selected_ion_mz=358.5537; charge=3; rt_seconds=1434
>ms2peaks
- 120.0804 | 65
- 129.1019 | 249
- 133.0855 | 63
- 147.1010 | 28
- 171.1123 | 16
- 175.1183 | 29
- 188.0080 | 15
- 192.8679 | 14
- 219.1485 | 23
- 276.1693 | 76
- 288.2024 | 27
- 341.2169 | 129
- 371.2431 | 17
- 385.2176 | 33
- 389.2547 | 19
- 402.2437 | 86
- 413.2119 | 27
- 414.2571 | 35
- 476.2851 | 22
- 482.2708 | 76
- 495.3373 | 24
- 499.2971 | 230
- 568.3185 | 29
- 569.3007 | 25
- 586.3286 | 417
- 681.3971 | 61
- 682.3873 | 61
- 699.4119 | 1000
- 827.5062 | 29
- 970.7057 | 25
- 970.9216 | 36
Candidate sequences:
1. VFKLSPNLR: 99%
Modified residues: none; Precursor error: -0.0 ppm; Share of listed intensity explained: 78%; Protein's organism: Spironucleus salmonicida; Precursor neutral mass: 1072.639 Da
Fragment annotation:
120.0804: immonium F
175.1183: y1
219.1485: a2
276.1693: int(FK)
288.2024: y2
385.2176: y3-NH3
389.2547: int(FKL)
402.2437: y3
414.2571: y7++
476.2851: int(FKLS)
482.2708: y4-NH3
499.2971: y4
568.3185: y5-H2O
569.3007: y5-NH3
586.3286: y5
681.3971: y6-H2O
682.3873: y6-NH3
699.4119: y6
827.5062: y7

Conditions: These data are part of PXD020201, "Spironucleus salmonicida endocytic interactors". This one is from Spironucleus salmonicida. Sample conditions: extract: native anti-HA co-immunoprecipitation eluate. The digestion used trypsin. Instrument for these spectra: Orbitrap Fusion Lumos.